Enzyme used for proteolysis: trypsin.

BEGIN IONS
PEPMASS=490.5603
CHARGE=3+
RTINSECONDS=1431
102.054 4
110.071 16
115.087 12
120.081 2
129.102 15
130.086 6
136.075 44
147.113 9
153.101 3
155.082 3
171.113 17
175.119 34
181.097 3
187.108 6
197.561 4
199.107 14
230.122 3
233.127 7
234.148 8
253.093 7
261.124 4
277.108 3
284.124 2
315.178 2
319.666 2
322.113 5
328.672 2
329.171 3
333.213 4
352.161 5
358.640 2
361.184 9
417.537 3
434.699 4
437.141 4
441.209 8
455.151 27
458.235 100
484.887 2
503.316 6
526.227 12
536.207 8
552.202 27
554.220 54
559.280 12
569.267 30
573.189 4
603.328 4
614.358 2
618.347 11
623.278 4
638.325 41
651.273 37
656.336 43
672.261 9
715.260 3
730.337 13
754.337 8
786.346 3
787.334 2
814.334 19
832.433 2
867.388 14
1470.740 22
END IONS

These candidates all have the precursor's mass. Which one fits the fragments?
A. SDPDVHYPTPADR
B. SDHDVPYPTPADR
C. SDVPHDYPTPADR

It's B: SDHDVPYPTPADR.

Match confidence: 0.99
Peak annotations: y4+ = 458.235 | b5+ = 554.220 | Imm-Y = 136.075 | y6+ = 656.336 | y6-H2O+ = 638.325 | b6+ = 651.273 | y1+ = 175.119 | b4+ = 455.151 | b7+ = 814.334 | internal PT-CO = 171.113 | Imm-H = 110.071 | internal PT = 199.107 | a5+ = 526.227 | y5+ = 559.280 | y3+ = 361.184 | y4-NH3+ = 441.209 | b5-H2O+ = 536.207 | internal DH = 253.093 | internal PY-CO = 233.127 | b3-H2O+ = 322.113 | internal HDV = 352.161 | b4-H2O+ = 437.141 | a6+ = 623.278 | internal PY = 261.124 | y3++ = 181.097 | a7+ = 786.346 | y6-H2O++ = 319.666 | y6++ = 328.672 | prec-NH3+++ = 484.887 | internal PAD = 284.124